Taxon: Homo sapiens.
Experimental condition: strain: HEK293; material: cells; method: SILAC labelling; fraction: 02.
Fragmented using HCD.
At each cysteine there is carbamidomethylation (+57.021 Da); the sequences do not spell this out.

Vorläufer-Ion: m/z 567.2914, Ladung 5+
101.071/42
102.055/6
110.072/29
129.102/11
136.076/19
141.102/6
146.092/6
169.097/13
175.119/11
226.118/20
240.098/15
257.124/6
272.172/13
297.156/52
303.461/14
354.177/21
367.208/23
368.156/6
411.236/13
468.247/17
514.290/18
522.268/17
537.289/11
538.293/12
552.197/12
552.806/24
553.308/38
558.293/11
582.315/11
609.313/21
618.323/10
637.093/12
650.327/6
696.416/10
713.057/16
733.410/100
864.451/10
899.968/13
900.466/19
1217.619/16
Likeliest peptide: PAQPQQQQQPPHHLPQQMPVQHPR
Confidence: 90%
Modified residues: none
Chemical formula: C123H190N42O34S
Calculated monoisotopic mass: 2831.4150 Da
Bond coverage: 11 of 23
Protein match: Transcription factor Jun (JUN, P05412)
Organism: Homo sapiens
Precursor neutral mass: 2831.421 Da
Fragment ions:
101.071/42 [imm. Q]
102.055/6 [unknown]
110.072/29 [imm. H]
129.102/11 [unknown]
136.076/19 [unknown]
141.102/6 [a2]
146.092/6 [unknown]
169.097/13 [b2]
175.119/11 [y1]
226.118/20 [int QP]
240.098/15 [unknown]
257.124/6 [int QQ]
272.172/13 [y2]
297.156/52 [b3]
303.461/14 [unknown]
354.177/21 [int QPQ]
367.208/23 [y6++]
368.156/6 [unknown]
411.236/13 [unknown]
468.247/17 [unknown]
514.290/18 [unknown]
522.268/17 [b5]
537.289/11 [y4]
538.293/12 [unknown]
552.197/12 [unknown]
552.806/24 [unknown]
553.308/38 [unknown]
558.293/11 [unknown]
582.315/11 [int PPHHL]
609.313/21 [y10++]
618.323/10 [unknown]
637.093/12 [unknown]
650.327/6 [b6]
696.416/10 [unknown]
713.057/16 [unknown]
733.410/100 [y6]
864.451/10 [y7]
899.968/13 [y15++]
900.466/19 [y15++ isotope]
1217.619/16 [y10]